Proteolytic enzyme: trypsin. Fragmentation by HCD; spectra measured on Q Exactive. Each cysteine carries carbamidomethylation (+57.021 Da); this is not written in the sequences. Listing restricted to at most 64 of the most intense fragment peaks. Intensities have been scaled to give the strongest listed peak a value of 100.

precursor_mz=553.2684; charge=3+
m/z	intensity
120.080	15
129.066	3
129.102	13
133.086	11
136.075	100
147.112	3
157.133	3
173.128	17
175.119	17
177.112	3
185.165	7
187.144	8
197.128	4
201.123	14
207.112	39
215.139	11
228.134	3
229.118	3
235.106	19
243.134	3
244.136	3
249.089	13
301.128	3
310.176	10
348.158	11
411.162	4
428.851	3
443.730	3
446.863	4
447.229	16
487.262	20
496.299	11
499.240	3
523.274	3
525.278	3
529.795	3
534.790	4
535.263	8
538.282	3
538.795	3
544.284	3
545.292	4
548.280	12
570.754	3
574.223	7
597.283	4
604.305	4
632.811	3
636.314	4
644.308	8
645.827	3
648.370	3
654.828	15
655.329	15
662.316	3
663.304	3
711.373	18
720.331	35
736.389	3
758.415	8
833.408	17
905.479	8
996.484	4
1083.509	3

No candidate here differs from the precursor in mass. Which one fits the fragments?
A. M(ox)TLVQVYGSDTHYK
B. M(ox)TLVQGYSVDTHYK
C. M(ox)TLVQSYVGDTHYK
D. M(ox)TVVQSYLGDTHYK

Answer: D
In terms of matched b and y ions, the counts are 6 for A, 6 for B, 7 for C and 12 for D.

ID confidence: near certain
Assignments: y1 147.112; y2 310.176; y4 548.280; y5 663.304; y6 720.331; y7 833.408; y8 996.484; y9 1083.509; b2 249.089; b3 348.158; b4 447.229; b6 662.316; y1-H2O 129.102; y10-H2O²⁺ 597.283; b6-H2O 644.308; GDTH internal 411.162; imm(Y) 136.075